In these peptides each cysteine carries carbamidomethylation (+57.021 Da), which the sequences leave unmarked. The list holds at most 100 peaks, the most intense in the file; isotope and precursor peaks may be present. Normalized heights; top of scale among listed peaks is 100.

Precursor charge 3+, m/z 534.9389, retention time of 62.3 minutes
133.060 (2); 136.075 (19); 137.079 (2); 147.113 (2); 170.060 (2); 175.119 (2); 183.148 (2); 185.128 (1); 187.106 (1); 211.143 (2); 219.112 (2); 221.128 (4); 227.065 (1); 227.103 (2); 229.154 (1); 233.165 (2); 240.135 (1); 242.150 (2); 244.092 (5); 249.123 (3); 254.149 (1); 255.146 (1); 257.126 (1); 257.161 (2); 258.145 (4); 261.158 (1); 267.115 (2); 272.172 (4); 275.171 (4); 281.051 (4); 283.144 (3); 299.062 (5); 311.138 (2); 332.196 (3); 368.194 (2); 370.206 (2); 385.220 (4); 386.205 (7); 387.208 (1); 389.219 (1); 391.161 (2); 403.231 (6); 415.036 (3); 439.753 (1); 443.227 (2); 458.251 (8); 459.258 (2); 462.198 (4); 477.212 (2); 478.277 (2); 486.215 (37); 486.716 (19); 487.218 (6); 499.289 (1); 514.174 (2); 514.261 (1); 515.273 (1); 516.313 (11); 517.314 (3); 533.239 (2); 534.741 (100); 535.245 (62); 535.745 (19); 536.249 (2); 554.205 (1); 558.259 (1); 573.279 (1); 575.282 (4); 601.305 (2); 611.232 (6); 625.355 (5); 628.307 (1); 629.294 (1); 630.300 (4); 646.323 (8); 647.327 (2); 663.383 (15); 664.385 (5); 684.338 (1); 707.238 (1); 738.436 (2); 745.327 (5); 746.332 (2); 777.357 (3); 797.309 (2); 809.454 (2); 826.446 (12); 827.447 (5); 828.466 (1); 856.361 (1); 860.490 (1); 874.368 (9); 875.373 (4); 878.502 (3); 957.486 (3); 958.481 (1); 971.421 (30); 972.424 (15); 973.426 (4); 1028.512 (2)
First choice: DQFALAMYFIQQK, 99%
Calculated monoisotopic mass: 1601.7912 Da; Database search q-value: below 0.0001; Species: Homo sapiens
Explained peaks:
136.075,imm Y
137.079,imm Y+i
147.113,y1
227.065,b2-NH3
244.092,b2
257.161,y2-H2O
258.145,y2-NH3
275.171,y2
332.196,y5²⁺
370.206,int. IQQ
385.220,y3-H2O
386.205,y3-NH3
387.208,int. ALAM
389.219,int. FIQ
391.161,b3
403.231,y3
462.198,b4
499.289,y4-NH3
516.313,y4
517.314,y4+i
558.259,b5-NH3
575.282,b5
628.307,b6-H2O
629.294,b6-NH3
646.323,b6
647.327,b6+i
663.383,y5
664.385,y5+i
777.357,b7
826.446,y6
827.447,y6+i
957.486,y7
958.481,y7+i
1028.512,y8

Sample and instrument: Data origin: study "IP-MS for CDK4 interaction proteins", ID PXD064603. This one is from Homo sapiens. HEK-293T cells transfected with Flag-CDK4 or Flag empty vector for 48 h, NP-40 lysis, Flag M2-agarose immunoprecipitation, SDS-PAGE, in-gel digestion; Orbitrap Fusion Lumos LC-MS/MS. Conditions of this sample: strain: HEK-293T; material: cells; genotype: Flag-CDK4 overexpression; treatment: anti-Flag immunoprecipitation; time: 48 h after transfection; extract: Flag M2-agarose pull-down, SDS-PAGE. Protein cleavage by trypsin. Note that the data were acquired on Orbitrap Fusion Lumos with HCD fragmentation.